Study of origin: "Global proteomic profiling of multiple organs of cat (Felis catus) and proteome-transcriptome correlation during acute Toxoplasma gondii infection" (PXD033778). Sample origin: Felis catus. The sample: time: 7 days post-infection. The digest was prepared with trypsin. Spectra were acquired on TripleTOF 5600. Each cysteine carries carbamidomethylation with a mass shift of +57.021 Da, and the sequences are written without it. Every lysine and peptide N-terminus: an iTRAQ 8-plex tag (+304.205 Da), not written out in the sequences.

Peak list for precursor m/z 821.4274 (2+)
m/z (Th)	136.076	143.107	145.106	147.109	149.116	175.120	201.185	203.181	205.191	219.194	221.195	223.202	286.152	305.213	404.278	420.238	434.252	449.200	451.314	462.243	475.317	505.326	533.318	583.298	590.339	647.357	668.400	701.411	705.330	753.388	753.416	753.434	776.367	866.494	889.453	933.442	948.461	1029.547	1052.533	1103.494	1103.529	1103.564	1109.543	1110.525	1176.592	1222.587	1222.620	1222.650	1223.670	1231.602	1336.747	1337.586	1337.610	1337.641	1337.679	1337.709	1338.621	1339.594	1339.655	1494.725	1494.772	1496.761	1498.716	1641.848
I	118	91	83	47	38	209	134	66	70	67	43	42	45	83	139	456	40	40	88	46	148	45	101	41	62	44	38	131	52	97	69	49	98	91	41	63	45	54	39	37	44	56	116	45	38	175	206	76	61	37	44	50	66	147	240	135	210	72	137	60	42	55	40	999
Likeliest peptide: DLGYIYFYQR (confident)
Modifications: only the fixed ones
Chemical formula: C72[13C]7H112N17[15N]O20
Matched intensity: 44%
Protein match: Ubiquitin carboxyl-terminal hydrolase (USP5, A0ABI7XS83)
Position in protein: 879-888
Taxon: Felis catus
Neutral mass: 1640.840 Da
Order taken from the database: F7-Q9
Peak annotations: 136.076 Y immonium; 175.120 y1; 286.152 y2-17; 305.213 cleaved tag; 420.238 b1; 505.326 a2; 533.318 b2; 590.339 b3; 753.416 b4; 776.367 y5; 866.494 b5; 889.453 y6; 1029.547 b6; 1052.533 y7; 1109.543 y8; 1222.620 y9; 1641.848 precursor